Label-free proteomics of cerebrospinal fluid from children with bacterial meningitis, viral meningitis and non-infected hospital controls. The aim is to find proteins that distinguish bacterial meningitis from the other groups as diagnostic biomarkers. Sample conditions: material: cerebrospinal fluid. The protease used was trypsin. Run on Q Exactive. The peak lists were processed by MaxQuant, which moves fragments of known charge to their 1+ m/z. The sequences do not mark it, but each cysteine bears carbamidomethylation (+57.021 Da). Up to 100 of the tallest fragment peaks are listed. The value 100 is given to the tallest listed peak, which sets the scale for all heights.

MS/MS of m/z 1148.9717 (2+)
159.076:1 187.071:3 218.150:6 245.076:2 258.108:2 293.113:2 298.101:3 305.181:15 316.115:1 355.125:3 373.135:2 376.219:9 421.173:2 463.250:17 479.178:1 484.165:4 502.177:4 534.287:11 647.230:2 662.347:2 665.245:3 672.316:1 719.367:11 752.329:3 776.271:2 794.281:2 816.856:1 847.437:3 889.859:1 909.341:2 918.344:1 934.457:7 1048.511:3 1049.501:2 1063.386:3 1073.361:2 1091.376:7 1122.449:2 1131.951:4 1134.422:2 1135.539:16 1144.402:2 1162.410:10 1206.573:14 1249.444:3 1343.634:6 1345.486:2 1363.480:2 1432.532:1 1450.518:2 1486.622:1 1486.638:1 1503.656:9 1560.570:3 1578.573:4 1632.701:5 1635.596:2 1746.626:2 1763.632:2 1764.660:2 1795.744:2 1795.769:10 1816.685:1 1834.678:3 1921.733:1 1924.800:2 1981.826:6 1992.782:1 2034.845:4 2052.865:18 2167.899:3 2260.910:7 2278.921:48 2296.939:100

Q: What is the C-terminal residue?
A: Lysine (K).

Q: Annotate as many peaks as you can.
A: 218.15 (y2 +AK), 305.18 (y3 +S), 376.22 (y4 +A), 463.25 (y5 +S), 534.29 (y6 +A), 662.35 (y7 +Q), 719.37 (y8 +G), 847.44 (y9 +Q), 934.46 (y10 +S), 1048.51 (y11 +N), 1135.54 (y12 +S), 1206.57 (y13 +A), 1343.63 (y14 +H), 672.32 (y14++), 1503.66 (y15 +C), 752.33 (y15++), 1632.70 (y16 +E), 816.86 (y16++), 1795.77 (y17 +Y), 1924.80 (y18 +E), 1981.83 (y19 +G), 2052.87 (y20 +A), 2167.90 (y21 +D), 245.08 (b2 +ED), 316.12 (b3 +A), 373.14 (b4 +G), 502.18 (b5 +E), 665.25 (b6 +Y), 794.28 (b7 +E), 1091.38 (b9 +CH), 1162.41 (b10 +A), 1249.44 (b11 +S), 1363.48 (b12 +N), 1450.52 (b13 +S), 1578.57 (b14 +Q), 1635.60 (b15 +G), 1763.63 (b16 +Q), 1834.68 (b17 +A), 1921.73 (b18 +S), 1992.78 (b19 +A), 1486.64 (y15-NH3), 889.86 (y17-NH3++), 2034.85 (y20-H2O), 298.10 (b3-H2O), 355.13 (b4-H2O), 484.17 (b5-H2O), 647.23 (b6-H2O), 776.27 (b7-H2O), 1073.36 (b9-H2O), 1144.40 (b10-H2O), 1345.49 (b12-H2O), 1560.57 (b14-H2O), 1746.63 (b16-NH3), 1816.69 (b17-H2O), 909.34 (b17-NH3++), 2296.94 (p), 159.08 (internal-AS), 187.07 (internal-DA), 258.11 (internal-AGE), 293.11 (internal-EY), 421.17 (internal-AGEY), 479.18 (internal-GEYE)

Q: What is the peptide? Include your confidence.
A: EDAGEYECHASNSQGQASASAK (confidence 99%)

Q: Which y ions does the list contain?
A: y2, y3, y4, y5, y6, y7, y8, y9, y10, y11, y12, y13, y14, y15, y16, y17, y18, y19, y20 and y21.

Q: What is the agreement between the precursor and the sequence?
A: By calculation the m/z is 1148.9722, which means an error of -0.4 ppm.

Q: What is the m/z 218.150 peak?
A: m/z 218.150 is due to y2, that is, the last 2 residues (AK), charge 1+.